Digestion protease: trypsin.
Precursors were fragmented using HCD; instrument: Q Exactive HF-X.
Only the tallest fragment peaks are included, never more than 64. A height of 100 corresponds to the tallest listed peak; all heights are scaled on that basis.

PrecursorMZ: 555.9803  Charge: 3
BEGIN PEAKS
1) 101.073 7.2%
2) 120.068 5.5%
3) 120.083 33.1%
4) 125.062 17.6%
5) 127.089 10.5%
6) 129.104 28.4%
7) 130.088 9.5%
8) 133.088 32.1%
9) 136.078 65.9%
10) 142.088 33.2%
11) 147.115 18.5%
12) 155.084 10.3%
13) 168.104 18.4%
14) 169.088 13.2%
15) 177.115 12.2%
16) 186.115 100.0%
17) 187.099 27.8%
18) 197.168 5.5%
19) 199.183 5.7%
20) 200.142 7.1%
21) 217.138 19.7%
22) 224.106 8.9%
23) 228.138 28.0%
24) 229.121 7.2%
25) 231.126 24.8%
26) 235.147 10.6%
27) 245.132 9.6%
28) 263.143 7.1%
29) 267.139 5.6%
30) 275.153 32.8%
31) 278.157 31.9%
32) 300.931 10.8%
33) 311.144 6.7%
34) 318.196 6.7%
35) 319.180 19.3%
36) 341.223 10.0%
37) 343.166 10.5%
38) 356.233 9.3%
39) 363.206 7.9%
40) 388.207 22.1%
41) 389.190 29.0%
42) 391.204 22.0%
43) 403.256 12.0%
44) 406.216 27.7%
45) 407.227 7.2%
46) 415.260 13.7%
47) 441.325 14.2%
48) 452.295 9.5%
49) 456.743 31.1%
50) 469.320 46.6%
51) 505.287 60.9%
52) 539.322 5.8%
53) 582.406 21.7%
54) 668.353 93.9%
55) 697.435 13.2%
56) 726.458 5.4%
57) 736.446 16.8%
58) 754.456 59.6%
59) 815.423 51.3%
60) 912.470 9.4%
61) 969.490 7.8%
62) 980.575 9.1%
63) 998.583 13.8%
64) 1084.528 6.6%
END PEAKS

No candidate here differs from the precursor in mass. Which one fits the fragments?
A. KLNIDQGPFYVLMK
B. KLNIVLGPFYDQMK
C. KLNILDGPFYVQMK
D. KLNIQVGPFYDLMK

Option: C; peptide: KLNILDGPFYVQMK. b and y ions matched in the spectrum: 4 for A, 5 for B, 15 for C and 4 for D.

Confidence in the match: 0.99
Fragment annotation:
147.115 y1
278.157 y2
406.216 y3
505.287 y4
668.353 y5
815.423 y6
912.470 y7
456.743 y7++
1084.528 y9
356.233 b3
469.320 b4
582.406 b5
697.435 b6
754.456 b7
998.583 b9
129.104 y1-H2O
130.088 y1-NH3
388.207 y3-H2O
389.190 y3-NH3
452.295 b4-NH3
736.446 b7-H2O
980.575 b9-H2O
441.325 a4
726.458 a7
127.089 GP-CO internal
155.084 GP internal
200.142 LN-CO internal
217.138 PF-CO internal
228.138 LN internal
229.121 LD internal
235.147 YV-CO internal
245.132 PF internal
263.143 YV internal
311.144 FY internal
341.223 LNI internal
391.204 YVQ internal
101.073 imm. Q
120.083 imm. F
136.078 imm. Y